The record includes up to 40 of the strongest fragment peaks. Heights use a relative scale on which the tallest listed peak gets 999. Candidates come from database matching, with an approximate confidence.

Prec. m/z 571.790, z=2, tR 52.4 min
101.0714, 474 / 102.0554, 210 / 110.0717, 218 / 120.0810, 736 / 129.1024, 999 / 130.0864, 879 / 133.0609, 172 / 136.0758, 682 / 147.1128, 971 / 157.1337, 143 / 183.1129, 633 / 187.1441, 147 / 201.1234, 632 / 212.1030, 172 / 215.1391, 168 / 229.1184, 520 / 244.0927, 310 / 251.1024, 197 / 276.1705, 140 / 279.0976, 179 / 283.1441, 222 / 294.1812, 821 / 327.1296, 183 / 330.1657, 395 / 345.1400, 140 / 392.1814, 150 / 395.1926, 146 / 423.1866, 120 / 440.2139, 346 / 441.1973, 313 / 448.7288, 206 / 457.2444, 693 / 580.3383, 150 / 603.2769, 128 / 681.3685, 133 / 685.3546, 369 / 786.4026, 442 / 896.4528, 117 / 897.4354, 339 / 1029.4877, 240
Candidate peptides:
* LDQTLDYFK: 99%
Modifications: none | Molecular formula: C53H79N11O17 | Backbone bonds with an ion: 7 of 8 | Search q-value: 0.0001 | Species: Mus musculus | Measured neutral mass: 1141.565 Da | Stretches of unproven order: L5-D6
Ions assigned: 147.1128 [y1], 294.1812 [y2], 457.2444 [y3], 685.3546 [y5], 786.4026 [y6], 1029.4877 [y8], 229.1184 [b2], 129.1024 [y1-H2O], 130.0864 [y1-NH3], 276.1705 [y2-H2O], 896.4528 [y7-H2O], 897.4354 [y7-NH3], 448.7288 [y7-H2O 2+], 440.2139 [b4-H2O], 441.1973 [b4-NH3], 201.1234 [a2], 187.1441 [internal TL-CO], 215.1391 [internal TL], 244.0927 [internal DQ], 251.1024 [internal DY-CO], 279.0976 [internal DY], 327.1296 [internal DQT-H2O], 330.1657 [internal TLD], 345.1400 [internal DQT], 392.1814 [internal LDY], 101.0714 [imm Q], 120.0810 [imm F], 136.0758 [imm Y]

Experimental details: Taxonomy: Mus musculus. Recorded for this sample: fraction: SAX fraction pH 3. The sample was digested using trypsin. The method of fragmentation was HCD.